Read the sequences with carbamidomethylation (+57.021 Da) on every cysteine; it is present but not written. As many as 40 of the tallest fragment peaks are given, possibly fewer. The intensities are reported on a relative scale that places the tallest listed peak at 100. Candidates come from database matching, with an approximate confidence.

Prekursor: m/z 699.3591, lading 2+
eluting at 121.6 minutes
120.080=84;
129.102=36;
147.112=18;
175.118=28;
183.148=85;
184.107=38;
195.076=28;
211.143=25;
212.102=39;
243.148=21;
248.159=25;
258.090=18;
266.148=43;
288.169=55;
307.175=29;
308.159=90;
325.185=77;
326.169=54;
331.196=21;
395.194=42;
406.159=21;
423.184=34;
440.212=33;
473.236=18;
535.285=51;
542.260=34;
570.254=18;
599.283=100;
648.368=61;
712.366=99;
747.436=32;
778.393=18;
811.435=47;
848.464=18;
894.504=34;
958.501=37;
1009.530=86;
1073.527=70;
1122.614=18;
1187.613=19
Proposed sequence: NPIDFVLGFM[+15.9949]TK
P(correct): 99%
Modifications: oxidation on M10
Calculated monoisotopic mass: 1396.7061 Da
Mass error: -1.7 ppm
Share of listed intensity explained: 86%
Bonds covered: 10 of 11
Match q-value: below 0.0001
Neutral mass: 1396.704 Da
Annotation:
* 120.080 = Imm-F
* 129.102 = y1-H2O
* 147.112 = y1
* 183.148 = internal PI-CO
* 184.107 = a2
* 195.076 = b2-NH3
* 211.143 = internal PI
* 212.102 = b2
* 248.159 = y2
* 307.175 = b3-H2O
* 308.159 = b3-NH3
* 325.185 = b3
* 326.169 = internal PID
* 331.196 = y3-CH4SO
* 395.194 = y3
* 423.184 = b4-NH3
* 440.212 = b4
* 473.236 = internal PIDF
* 535.285 = y5-CH4SO
* 542.260 = y4
* 570.254 = b5-NH3
* 599.283 = y5
* 648.368 = y6-CH4SO
* 712.366 = y6
* 747.436 = y7-CH4SO
* 811.435 = y7
* 894.504 = y8-CH4SO
* 958.501 = y8
* 1009.530 = y9-CH4SO
* 1073.527 = y9
* 1122.614 = y10-CH4SO

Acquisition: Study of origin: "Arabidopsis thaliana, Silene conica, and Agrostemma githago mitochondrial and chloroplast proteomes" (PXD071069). Sample details: organism: Arabidopsis thaliana; strain: Col-0; material: purified chloroplasts from rosette leaves; time: about 9 weeks after sowing; medium: potting mix, short day (10 h light); extract: PreOmics iST lysis, S-trap tryptic digest. Enzymatic digestion was performed using trypsin. Fragmentation was carried out by HCD, with Q Exactive HF as the instrument.